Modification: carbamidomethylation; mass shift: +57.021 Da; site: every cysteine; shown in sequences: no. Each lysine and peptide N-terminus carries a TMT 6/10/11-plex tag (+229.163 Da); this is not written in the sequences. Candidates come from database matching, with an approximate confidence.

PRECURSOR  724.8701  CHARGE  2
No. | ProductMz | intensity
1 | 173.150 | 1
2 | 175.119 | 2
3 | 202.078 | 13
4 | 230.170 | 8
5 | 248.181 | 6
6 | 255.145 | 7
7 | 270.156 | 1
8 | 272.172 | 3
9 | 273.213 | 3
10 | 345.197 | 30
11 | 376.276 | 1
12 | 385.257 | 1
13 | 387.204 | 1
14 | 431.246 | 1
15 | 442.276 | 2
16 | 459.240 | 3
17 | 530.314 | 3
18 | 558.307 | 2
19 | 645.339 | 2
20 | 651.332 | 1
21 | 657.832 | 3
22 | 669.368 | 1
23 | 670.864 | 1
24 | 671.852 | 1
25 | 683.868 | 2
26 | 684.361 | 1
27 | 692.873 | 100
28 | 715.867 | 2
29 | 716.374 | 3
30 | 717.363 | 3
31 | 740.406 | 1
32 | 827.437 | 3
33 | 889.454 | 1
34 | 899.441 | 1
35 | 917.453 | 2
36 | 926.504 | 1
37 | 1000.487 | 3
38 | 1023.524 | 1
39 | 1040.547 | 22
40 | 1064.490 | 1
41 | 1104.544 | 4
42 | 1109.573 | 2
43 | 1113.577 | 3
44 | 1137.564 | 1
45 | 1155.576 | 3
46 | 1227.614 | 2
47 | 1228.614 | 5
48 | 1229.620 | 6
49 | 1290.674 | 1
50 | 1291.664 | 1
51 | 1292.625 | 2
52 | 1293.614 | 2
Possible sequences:
1. N[+0.9840]NVSAGGSM[+15.9949]LPR (secure, 99%)
PTMs: deamidation on N1 and oxidation on M9 | Precursor error: -2.5 ppm | Cleavages seen: 9 of 11 | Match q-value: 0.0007 | Residues the ladder does not order: G6-S8
Peaks accounted for: {"parent-CH4SO(2+)": 692.873, "b1": 345.197, "y11-CH4SO": 1040.547, "intact tag": 230.170, "y2-NH3": 255.145, "y11": 1104.544, "b2": 459.240, "b9-CH4SO": 1000.487, "a3": 530.314, "y9-CH4SO": 827.437, "y2": 272.172, "b5": 716.374, "b10-CH4SO": 1113.577, "b8": 917.453, "b4": 645.339, "b3": 558.307, "y1": 175.119, "parent-H2O(2+)": 715.867, "a8": 889.454, "b9": 1064.490, "y10-CH4SO": 926.504, "b8-H2O": 899.441, "a2": 431.246, "y3": 385.257, "y7-CH4SO": 669.368, "y8-CH4SO": 740.406}

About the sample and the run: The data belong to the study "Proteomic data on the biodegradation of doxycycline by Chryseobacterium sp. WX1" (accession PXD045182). Species of origin: Chryseobacterium sp. P567. Sample details: strain: WX1; material: cells; time: 24 h; medium: doxycycline degradation medium. The proteins were cleaved with trypsin. Instrument = Orbitrap Exploris 480; fragmentation = HCD.